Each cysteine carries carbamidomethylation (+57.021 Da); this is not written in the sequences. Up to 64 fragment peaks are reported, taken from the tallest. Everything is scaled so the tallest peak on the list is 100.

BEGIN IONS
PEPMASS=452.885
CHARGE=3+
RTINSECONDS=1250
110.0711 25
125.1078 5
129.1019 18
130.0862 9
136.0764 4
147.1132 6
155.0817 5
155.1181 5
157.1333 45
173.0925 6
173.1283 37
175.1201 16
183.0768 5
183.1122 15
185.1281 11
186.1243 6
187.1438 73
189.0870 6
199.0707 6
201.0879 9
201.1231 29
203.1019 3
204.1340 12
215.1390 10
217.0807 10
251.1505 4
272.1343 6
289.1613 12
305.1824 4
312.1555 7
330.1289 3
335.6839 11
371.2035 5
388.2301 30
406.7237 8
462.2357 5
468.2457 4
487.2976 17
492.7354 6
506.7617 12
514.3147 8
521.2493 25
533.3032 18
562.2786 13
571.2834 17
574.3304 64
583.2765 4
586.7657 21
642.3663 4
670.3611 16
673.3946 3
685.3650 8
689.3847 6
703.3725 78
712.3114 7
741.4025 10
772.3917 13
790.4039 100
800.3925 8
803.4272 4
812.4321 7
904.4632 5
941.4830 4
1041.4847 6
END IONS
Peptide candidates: {"AIMGSGKEDYTGK": "99%"}
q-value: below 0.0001
Observed mass: 1355.633 Da
Identified fragments: 129.10 = y1-H2O, 130.09 = y1-NH3, 136.08 = immonium Y, 147.11 = y1, 157.13 = a2, 185.13 = b2, 186.12 = y2-H2O, 204.13 = y2, 305.18 = y3, 468.25 = y4, 492.74 = y9 2+, 521.25 = y10 2+, 583.28 = y5, 586.77 = y11 2+, 712.31 = y6, 1041.48 = y10

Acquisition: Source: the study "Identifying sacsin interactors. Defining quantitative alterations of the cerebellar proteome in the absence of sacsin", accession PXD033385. Species listed for the study: Homo sapiens and Mus musculus. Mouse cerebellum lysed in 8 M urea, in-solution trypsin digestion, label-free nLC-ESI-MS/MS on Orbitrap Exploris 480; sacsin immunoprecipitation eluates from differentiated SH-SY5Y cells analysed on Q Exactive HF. Proteolysis was carried out with trypsin. MS/MS fragmentation: HCD.